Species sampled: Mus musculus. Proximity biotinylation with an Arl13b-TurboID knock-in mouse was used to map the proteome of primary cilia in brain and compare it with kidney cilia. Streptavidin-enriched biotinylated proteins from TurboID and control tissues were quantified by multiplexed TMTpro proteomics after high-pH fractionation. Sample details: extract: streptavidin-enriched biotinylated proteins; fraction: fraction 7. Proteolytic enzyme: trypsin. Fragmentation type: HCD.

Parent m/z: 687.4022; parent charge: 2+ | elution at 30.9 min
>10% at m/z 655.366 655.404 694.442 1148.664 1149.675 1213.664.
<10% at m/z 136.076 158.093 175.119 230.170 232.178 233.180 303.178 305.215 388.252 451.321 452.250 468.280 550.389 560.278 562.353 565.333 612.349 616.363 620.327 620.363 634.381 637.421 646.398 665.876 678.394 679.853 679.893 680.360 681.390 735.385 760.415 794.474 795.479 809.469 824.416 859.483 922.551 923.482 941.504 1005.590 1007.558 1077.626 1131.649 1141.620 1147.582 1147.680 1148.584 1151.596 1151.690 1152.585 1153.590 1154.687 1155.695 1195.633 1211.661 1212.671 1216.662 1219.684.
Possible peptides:
#1 (tmtpro)-M(ox)LDGSVK(tmtpro) 0.90
Protein: Talin-2 (Tln2, Q71LX4) | Neutral mass: 1372.790 Da | Order taken from the database: none
Marked peaks: 305.215 cleaved tag | 451.321 y1 | 452.250 b1 | 550.389 y2 | 565.333 b2 | 616.363 b3-CH4SO | 637.421 y3 | 655.404 p-CH4SO++ | 678.394 p-H2O++ | 680.360 b3 | 694.442 y4 | 760.415 b5-CH4SO | 809.469 y5 | 824.416 b5 | 859.483 b6-CH4SO | 922.551 y6 | 923.482 b6